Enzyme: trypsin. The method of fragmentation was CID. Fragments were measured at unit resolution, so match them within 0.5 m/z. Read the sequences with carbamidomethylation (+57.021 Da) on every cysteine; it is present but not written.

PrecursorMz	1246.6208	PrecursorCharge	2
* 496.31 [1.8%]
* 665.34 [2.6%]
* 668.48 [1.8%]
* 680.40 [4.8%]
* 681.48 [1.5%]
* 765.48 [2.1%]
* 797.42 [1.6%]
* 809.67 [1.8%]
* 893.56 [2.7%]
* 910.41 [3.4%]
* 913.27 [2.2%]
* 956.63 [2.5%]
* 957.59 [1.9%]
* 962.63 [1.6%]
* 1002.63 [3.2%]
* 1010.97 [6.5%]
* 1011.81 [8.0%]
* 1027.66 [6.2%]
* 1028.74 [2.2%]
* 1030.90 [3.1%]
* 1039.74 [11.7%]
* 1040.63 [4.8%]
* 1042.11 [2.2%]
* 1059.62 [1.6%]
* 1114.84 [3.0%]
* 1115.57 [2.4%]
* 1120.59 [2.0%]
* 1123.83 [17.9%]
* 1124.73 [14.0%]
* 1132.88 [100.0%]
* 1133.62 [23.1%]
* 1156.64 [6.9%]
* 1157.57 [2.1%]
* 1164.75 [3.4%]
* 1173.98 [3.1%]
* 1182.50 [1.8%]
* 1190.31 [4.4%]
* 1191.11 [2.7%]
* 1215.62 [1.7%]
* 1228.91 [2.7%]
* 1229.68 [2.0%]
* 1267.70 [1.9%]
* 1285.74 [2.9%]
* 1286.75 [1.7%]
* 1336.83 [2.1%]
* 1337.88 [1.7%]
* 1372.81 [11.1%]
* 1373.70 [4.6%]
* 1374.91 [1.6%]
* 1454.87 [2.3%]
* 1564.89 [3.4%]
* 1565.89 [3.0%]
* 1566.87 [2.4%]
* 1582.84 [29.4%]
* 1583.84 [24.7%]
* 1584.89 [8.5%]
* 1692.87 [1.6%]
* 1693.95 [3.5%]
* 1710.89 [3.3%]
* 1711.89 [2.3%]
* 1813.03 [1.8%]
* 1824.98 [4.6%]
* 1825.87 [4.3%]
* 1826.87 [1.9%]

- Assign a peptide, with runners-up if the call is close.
  IDWGPVNQPISEEAFERLYTK (0.99)

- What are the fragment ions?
  y19++ 1132.88, y13 1582.84, y13 iso1 1583.84, y19-H2O++ 1123.83, y18++ 1039.74, y11 1372.81, y9 1156.64, y17++ 1010.97, y8 1027.66, y5 680.40, y15 1824.98, y11 iso1 1373.70, y20++ 1190.31, y15 iso1 1825.87, y14-NH3 1693.95, b8 910.41, y13-H2O 1564.89, y14 1710.89, y10 1285.74, b8-NH3 893.56, y7 956.63, y14 iso1 1711.89, y8 iso1 1028.74, b12 1336.83, b7-NH3 765.48, y9 iso1 1157.57, b10 1120.59, y10-H2O 1267.70, y7 iso1 957.59, b12 iso1 1337.88, y10 iso1 1286.75, y14-H2O 1692.87, y5 iso1 681.48

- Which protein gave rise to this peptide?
  Phosphoenolpyruvate carboxykinase (ATP) (pckA, P54418), residues 73 to 93.

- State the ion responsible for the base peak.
  Ion y19++ is the peak at m/z 1132.88: the last 19 residues (WGPVNQPISEEAFERLYTK), charge 2+.